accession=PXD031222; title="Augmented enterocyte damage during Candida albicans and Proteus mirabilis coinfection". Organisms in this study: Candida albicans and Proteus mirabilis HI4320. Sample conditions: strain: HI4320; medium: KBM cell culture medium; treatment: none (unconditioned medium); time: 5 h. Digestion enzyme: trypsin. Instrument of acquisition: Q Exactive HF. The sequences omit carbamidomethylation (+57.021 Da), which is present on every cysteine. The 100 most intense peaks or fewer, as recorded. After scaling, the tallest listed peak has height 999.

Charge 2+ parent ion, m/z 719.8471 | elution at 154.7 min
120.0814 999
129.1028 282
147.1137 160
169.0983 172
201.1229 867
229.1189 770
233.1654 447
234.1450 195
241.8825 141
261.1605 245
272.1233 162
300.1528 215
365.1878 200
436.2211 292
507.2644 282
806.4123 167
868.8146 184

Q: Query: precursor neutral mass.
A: 1437.680 Da, which is the difference m/z − 1.00728 multiplied by 2.

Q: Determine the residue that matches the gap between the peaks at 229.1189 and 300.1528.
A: A gap of 71.0339 fits alanine (A), residue mass 71.0371.

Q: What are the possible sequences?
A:
1. VEADFAAEVAAMSK	high

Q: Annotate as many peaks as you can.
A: 120.0814 immonium F | 129.1028 y1-H2O | 147.1137 y1 | 201.1229 a2 | 229.1189 b2 | 234.1450 y2 | 272.1233 internal AAE | 300.1528 b3 | 365.1878 y3 | 436.2211 y4 | 507.2644 y5 | 806.4123 y8

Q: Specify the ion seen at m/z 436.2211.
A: The peak at m/z 436.2211 belongs to y4, i.e. the last 4 residues (AMSK), charge 1+.

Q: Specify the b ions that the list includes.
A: b2 and b3.

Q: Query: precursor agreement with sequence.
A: Taking 719.8478 as the calculated m/z, the error equals -0.9 ppm.